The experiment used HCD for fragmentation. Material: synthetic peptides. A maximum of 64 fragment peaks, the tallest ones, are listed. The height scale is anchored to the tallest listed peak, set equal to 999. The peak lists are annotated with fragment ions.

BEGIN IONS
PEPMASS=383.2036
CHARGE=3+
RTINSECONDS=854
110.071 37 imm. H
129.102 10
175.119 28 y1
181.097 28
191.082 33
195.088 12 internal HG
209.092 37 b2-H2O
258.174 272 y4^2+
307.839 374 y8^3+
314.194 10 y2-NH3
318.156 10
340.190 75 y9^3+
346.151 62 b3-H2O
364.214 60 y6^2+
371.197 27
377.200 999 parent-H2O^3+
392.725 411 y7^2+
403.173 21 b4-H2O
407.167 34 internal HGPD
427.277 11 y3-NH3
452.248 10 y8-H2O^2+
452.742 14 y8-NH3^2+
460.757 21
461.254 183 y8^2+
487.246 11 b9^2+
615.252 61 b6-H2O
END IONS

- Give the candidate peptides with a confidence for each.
  EPHGPDALRR
Match confidence: 99%